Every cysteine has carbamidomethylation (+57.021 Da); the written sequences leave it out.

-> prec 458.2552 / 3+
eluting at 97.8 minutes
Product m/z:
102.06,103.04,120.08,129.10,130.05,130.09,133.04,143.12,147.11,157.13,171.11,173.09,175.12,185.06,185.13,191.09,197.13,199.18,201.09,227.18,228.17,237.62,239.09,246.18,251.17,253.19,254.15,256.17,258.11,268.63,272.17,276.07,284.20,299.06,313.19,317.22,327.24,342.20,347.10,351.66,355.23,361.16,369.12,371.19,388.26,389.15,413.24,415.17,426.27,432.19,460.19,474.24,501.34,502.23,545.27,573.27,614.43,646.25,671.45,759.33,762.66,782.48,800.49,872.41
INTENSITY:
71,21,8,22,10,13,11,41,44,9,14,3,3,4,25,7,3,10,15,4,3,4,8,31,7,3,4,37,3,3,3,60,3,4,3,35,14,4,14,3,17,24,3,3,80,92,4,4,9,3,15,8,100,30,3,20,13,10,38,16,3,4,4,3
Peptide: CDIIAEGIIAAVK
Match confidence: very high
Chemical formula: C60H105N15O19S
Backbone bonds with an ion: 11 of 12
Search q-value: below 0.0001
From protein: Succinate--CoA ligase [ADP-forming] subunit beta (sucC, A1AZH7)
Location: 335-347
Organism: Paracoccus denitrificans
Neutral mass: 1371.744 Da
Residues the ladder does not order: C1-D2
Fragment assignments: 102.06 E immonium; 129.10 y1-H2O; 130.09 y1-NH3; 133.04 a1; 143.12 int(GI-CO); 147.11 y1; 157.13 int(IA-CO); 171.11 int(GI); 173.09 int(AE-CO); 185.13 int(IA); 199.18 int(II-CO); 201.09 int(AE); 227.18 int(II); 228.17 y2-H2O; 246.18 y2; 251.17 y5 2+; 256.17 int(IAA); 258.11 int(AEG); 276.07 b2; 284.20 int(GII); 317.22 y3; 342.20 int(DII); 355.23 int(GIIA); 361.16 a3; 371.19 int(IAEG); 388.26 y4; 389.15 b3; 413.24 int(DIIA); 474.24 a4; 501.34 y5; 502.23 b4; 545.27 a5; 573.27 b5; 614.43 y6; 671.45 y7; 759.33 b7; 782.48 y8-H2O; 800.49 y8; 872.41 b8

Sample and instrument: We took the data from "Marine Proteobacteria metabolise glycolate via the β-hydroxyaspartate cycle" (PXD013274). organism=Paracoccus denitrificans PD1222. Digestion of the proteins employed trypsin. Data acquired on Q Exactive.